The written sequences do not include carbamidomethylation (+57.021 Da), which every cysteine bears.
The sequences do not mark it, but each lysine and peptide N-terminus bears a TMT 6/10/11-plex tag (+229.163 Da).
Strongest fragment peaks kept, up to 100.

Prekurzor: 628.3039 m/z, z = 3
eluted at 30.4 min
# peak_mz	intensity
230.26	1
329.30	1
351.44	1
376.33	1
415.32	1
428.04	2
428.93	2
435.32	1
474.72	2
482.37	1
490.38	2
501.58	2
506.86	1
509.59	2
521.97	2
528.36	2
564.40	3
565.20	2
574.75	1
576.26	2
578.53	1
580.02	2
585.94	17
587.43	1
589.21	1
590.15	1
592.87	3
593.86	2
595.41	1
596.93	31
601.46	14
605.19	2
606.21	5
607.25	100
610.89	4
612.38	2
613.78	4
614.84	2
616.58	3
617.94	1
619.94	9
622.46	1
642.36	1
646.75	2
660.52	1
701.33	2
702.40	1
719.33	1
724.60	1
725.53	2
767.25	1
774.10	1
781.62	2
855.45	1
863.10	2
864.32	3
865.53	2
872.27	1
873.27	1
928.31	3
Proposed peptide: NAINTEM(+15.99)YHEIM(+15.99)R
Confidence: fairly confident
Mods: oxidation on M7 and oxidation on M12; Chemical formula: C76[13C]4H128N21[15N]O26S2; Mass error: -0.9 ppm; Share of listed intensity explained: 4%; Bond coverage: 4 of 12; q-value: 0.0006; Neutral mass: 1881.890 Da; Order taken from the database: N1-I3, N4-M7, E10-R13
Annotation: 564.40 [y4]; 701.33 [y5]; 864.32 [y6]; 528.36 [b3]

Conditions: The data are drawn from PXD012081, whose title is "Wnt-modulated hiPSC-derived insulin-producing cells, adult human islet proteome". The sample was obtained from Homo sapiens. Sample details: run type: fraction series; material: hiPSC-derived pancreatic endocrine cells and adult pancreatic islets (mixed in TMT pool); extract: basic pH reversed-phase peptide fraction. Digestion enzyme: trypsin. These are CID spectra acquired on Orbitrap Fusion. Fragment masses are of low resolution, good to about 0.5 m/z.